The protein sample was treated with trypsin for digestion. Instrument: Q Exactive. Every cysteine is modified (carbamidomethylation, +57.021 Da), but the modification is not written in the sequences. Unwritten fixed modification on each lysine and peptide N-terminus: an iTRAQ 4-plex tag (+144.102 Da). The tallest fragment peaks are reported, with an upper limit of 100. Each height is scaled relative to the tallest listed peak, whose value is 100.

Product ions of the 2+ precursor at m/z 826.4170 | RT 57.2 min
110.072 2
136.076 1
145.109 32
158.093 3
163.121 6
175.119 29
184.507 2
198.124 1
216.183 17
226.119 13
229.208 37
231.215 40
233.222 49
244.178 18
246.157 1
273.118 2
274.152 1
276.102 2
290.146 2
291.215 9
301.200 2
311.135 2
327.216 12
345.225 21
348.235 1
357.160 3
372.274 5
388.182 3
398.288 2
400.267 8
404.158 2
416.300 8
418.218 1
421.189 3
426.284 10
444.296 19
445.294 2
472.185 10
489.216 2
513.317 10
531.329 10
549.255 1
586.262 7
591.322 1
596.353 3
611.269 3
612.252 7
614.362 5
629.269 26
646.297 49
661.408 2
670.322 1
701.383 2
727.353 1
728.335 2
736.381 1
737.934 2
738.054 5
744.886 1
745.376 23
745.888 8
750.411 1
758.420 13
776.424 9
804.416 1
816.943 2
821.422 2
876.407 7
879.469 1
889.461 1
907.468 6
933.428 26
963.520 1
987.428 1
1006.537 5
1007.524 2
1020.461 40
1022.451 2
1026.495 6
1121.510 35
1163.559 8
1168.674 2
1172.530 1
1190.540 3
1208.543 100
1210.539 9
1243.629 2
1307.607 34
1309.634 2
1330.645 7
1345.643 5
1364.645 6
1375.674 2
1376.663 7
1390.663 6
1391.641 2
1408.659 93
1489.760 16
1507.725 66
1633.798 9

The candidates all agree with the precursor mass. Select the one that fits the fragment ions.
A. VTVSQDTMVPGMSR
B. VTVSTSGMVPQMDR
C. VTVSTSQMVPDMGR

VTVSTSGMVPQMDR, listed as B.

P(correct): 99%
Interpreted peaks: y11 1208.543 | y13 1408.659 | y5 646.297 | y9 1020.461 | y10 1121.510 | y12 1307.607 | whole tag 145.109 | y1 175.119 | y5-NH3 629.269 | y8 933.428 | b2 345.225 | b3 444.296 | b1 244.178 | a1 216.183 | int PQ 226.119 | b7-H2O 758.420 | b2-H2O 327.216 | b3-H2O 426.284 | b4 531.329 | int PQMD 472.185 | b4-H2O 513.317 | b7 776.424 | a3 416.300 | y7 876.407 | b8 907.468 | b9 1006.537 | b5-H2O 614.362 | int PQM 357.160 | y3 421.189 | y11-H2O 1190.540 | y1-NH3 158.093 | y3-NH3 404.158 | y2 290.146 | y13-NH3 1391.641 | y6-NH3 728.335 | int SGM 276.102 | y2-NH3 273.118 | y6-H2O 727.353 | a8 879.469 | int PQ-CO 198.124 | b8-H2O 889.461